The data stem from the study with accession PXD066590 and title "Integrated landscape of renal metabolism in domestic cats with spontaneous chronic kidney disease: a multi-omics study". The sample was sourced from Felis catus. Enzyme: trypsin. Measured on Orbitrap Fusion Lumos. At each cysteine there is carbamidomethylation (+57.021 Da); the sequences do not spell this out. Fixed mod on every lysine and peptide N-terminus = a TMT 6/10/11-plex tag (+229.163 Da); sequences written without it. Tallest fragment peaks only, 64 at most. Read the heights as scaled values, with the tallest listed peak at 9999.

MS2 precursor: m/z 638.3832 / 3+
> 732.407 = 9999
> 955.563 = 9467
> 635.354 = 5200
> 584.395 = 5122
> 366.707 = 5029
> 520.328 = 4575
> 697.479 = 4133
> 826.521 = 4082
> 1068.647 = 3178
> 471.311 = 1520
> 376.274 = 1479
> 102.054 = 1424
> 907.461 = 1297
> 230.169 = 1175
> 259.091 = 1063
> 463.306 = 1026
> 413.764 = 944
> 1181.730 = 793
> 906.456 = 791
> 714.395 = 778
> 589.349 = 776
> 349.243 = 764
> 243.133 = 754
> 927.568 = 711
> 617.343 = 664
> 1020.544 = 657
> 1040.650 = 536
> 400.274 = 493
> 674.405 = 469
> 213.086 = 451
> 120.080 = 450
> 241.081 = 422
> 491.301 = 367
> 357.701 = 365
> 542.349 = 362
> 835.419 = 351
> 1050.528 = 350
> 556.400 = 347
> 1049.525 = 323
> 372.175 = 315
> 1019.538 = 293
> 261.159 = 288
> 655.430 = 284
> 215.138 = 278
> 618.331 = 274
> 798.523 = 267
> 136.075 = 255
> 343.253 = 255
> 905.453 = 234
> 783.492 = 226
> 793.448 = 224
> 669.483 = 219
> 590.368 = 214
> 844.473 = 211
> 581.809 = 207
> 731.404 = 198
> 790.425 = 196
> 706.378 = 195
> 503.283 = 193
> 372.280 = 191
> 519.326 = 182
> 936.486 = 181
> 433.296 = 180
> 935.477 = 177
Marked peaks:
- y(1) +K, 376.274
- y(2) +S, 463.306
- y(3) +G, 520.328
- y(4) +N[+0.9840], 635.354
- y(5) +P, 732.407
- y(5) 2+, 366.707
- b(2) +GI, 400.274
- b(3) +A, 471.311
- b(4) +L, 584.395
- b(5) +L, 697.479
- b(6) +E, 826.521
- b(7) +E, 955.563
- b(8) +L, 1068.647
- b(9) +L, 1181.730
- y(4)-H2O, 617.343
- y(4)-NH3, 618.331
- y(5)-H2O, 714.395
- y(5)-H2O 2+, 357.701
- a(2), 372.280
- a(4), 556.400
- a(5), 669.483
- a(6), 798.523
- a(7), 927.568
- a(8), 1040.650
- int(PN[+0.9840]), 213.086
- int(LE-CO), 215.138
- int(EE-H2O), 241.081
- int(LE), 243.133
- int(EE), 259.091
- int(LEE), 372.175
- Imm-E, 102.054
- cleaved tag, 230.169
Candidates:
1) GIALLEELLPN[+0.9840]GSK (99%)
Modifications: deamidation on N11 | Chemical formula: C81[13C]8H151N17[15N]2O26 | Error: -0.5 ppm | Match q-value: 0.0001 | Species: Felis catus | Measured neutral mass: 1912.128 Da | Order not shown by the fragments: G1-I2